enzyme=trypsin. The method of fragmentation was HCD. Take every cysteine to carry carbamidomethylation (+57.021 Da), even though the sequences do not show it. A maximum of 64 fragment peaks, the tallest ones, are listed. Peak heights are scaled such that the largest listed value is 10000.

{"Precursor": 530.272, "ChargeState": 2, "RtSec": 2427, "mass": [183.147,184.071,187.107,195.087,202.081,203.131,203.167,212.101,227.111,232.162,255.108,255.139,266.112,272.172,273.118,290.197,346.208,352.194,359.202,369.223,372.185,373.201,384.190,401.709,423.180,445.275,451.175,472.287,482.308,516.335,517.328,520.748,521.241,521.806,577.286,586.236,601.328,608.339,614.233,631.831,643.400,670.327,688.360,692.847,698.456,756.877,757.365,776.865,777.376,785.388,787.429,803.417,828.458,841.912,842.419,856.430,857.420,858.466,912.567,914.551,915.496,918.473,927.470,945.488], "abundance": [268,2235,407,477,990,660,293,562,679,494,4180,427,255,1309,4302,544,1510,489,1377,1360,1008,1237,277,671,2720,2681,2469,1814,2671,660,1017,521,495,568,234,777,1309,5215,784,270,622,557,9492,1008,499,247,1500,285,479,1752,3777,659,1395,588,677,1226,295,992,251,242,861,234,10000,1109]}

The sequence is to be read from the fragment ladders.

In neutral form, the 2+ precursor at m/z 530.272 has a mass of 1058.529 Da.

y ladder from the C-terminus, baseline water + proton = 19.018:
y2 272.172: +253.154 = a gap that may be P + R (this step gives no order)
y3 359.202: +87.030 = S
y4 472.287: +113.085 = L/I
y5 601.328: +129.041 = E
y6 688.360: +87.032 = S
y7 787.429: +99.069 = V
y8 858.466: +71.037 = A
y9 945.488: +87.022 = S
Last y ion to MH+: 114.05 = tentatively N, or G + G

b ions in order from the N-terminus, measured from a proton (1.007):
b2 202.081: +201.074 = a gap that may be N + S (this step gives no order)
b3 273.118: +71.037 = A
b4 372.185: +99.067 = V

That gives {114.05}SAVSELS{253.154}; these steps do not settle the rest. Mass does not tell L from I, so L stands for either.

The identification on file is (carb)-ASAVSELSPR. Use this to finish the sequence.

- (carb)-A: calculated 114.043, observed 114.05
- PR: calculated 253.154, observed 253.154
Peptide mass: 1058.536 Da (calculated).

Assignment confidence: 99%
Ions assigned:
* 184.07 = b2-H2O
* 202.08 = b2
* 255.11 = b3-H2O
* 272.17 = y2
* 273.12 = b3
* 359.20 = y3
* 372.19 = b4
* 472.29 = y4
* 601.33 = y5
* 688.36 = y6
* 787.43 = y7
* 858.47 = y8
* 945.49 = y9